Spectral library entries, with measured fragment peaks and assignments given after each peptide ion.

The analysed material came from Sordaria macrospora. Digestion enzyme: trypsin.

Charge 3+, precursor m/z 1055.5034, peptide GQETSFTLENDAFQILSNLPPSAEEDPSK
1568.706 : 14% [b(14)]
1483.723 : 18% [y(14)]
1459.741 : 12%
1440.629 : 6% [b(13)]
1370.639 : 37% [y(13)]
1358.695 : 8%
1353.621 : 9% [y(13)-NH3]
1293.562 : 8% [b(12)]
1283.617 : 11% [y(12)]
1245.607 : 10%
1169.565 : 20% [y(11)]
1116.566 : 6%
1038.467 : 15% [y(10)-H2O]
959.432 : 41% [y(9)]
931.447 : 5%
928.394 : 6%
864.403 : 8% [b(8)]
862.385 : 11% [y(8)]
846.400 : 13% [b(8)-H2O]
818.370 : 10%
775.349 : 7% [y(7)]
751.328 : 7% [b(7)]
726.294 : 100%
705.290 : 6%
704.314 : 5% [y(6)]
689.317 : 6%
650.275 : 7% [b(6)]
632.269 : 5% [b(6)-H2O]
629.240 : 6% [internal PSAEED]
611.268 : 9% [internal PPSAEE]
576.249 : 5%
575.269 : 6% [y(5)]
485.199 : 5% [b(5)-H2O]
482.228 : 6% [internal PPSAE]
446.225 : 6% [y(4)]
416.178 : 6% [b(4)]
331.197 : 33% [y(3)]
315.163 : 6%
315.131 : 7% [b(3)]
276.134 : 6% [internal FQ]
Certainty: 0.99

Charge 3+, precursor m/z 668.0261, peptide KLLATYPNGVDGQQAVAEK
1105.421 : 15%
1101.549 : 8% [y(11)]
1075.482 : 13%
1011.473 : 11%
958.533 : 49% [b(9)]
947.433 : 14%
945.464 : 100% [y(9)]
928.436 : 11% [y(9)-NH3]
907.480 : 10%
891.328 : 15%
830.436 : 38% [y(8)]
786.395 : 14%
779.418 : 11%
762.378 : 13%
690.421 : 49% [b(6)]
672.403 : 16% [b(6)-H2O]
645.349 : 17% [y(6)]
527.352 : 8% [b(5)]
517.301 : 21% [y(5)]
500.211 : 12%
456.246 : 17%
446.261 : 19% [y(4)]
430.088 : 9%
359.027 : 41%
357.176 : 12%
355.068 : 9%
347.192 : 43% [y(3)]
323.171 : 23%
276.156 : 9% [y(2)]
269.124 : 15% [internal PNG]
258.146 : 10% [y(2)-H2O]
233.164 : 13%
212.103 : 16% [internal PN]
203.121 : 10%
185.128 : 11% [internal LA]
180.101 : 9%
171.113 : 8% [internal AV]
155.118 : 11%
147.113 : 18% [y(1)]
143.115 : 11%
Certainty: 0.99